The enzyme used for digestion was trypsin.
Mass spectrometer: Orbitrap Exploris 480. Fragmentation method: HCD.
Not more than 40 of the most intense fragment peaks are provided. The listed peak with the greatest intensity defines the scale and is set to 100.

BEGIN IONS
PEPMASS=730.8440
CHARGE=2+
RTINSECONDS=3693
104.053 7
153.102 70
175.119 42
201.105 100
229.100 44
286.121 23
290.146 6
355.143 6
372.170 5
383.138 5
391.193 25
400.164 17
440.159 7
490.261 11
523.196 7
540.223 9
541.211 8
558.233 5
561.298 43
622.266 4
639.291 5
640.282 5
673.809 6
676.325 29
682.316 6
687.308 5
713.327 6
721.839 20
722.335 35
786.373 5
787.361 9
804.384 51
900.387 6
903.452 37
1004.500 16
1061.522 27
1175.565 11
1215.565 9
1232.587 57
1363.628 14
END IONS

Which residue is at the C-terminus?
R (arginine).

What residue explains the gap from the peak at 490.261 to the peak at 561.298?
Spacing 71.037 -> alanine (A), residue mass 71.037.

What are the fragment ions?
104.053 → immonium M
175.119 → y1
201.105 → a2
229.100 → b2
286.121 → b3
290.146 → y2
372.170 → a4
383.138 → b4-NH3
391.193 → y3
400.164 → b4
440.159 → b5-NH3
490.261 → y4
540.223 → b6-H2O
541.211 → b6-NH3
558.233 → b6
561.298 → y5
639.291 → b7-H2O
673.809 → y13-NH3^2
676.325 → y6
682.316 → y13^2
721.839 → precursor-H2O^2
722.335 → precursor-NH3^2
786.373 → y7-H2O
787.361 → y7-NH3
804.384 → y7
900.387 → b9
903.452 → y8
1004.500 → y9
1061.522 → y10
1175.565 → y11
1215.565 → y12-NH3
1232.587 → y12
1363.628 → y13

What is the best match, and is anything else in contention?
PMGNGTVQDAVTDR
Estimated confidence: 99%
Not ruled out: none close

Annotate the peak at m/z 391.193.
m/z 391.193, ion y3, the last 3 residues (TDR), charge 1+.

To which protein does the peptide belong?
Elongation factor Ts (tsf, A0A412XYZ8, Bacteroides intestinalis), residues 114 to 127 (not unique: other genes encoding it, 1).

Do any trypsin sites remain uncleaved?
It has none.

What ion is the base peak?
The peak at m/z 201.105 is a2: the first 2 residues (PM), charge 1+, minus CO.